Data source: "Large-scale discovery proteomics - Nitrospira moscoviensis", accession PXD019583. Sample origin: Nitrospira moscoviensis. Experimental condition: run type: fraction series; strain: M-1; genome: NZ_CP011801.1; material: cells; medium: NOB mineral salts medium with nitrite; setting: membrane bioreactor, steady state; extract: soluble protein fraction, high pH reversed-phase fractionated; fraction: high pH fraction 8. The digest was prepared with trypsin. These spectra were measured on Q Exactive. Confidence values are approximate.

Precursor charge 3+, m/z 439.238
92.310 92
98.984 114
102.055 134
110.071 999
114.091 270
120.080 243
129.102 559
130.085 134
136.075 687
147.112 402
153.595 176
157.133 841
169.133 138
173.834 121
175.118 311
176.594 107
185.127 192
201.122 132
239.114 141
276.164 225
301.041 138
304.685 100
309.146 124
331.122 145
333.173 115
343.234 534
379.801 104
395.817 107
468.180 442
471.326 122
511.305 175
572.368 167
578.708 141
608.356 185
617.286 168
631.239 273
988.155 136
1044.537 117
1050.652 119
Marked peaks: 110.07 is imm H, 129.10 is y1-H2O, 130.09 is y1-NH3, 136.08 is imm Y, 147.11 is y1, 331.12 is int. GASD, 343.23 is y3, 468.18 is b5, 471.33 is y4, 572.37 is y5, 631.24 is b6
Top hit: HGASDYLTKPVK (very high)
Mods: none
Formula: C59H94N16O18
Intensity explained: 47%
Backbone bonds with an ion: 6 of 11
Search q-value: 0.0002
Source protein: Transcriptional regulatory protein ZraR (zraR, A0A0K2GHG5)
Location: 100-111
Taxon: Nitrospira moscoviensis
Order not fixed by the main ion series: H1-D5, P10-V11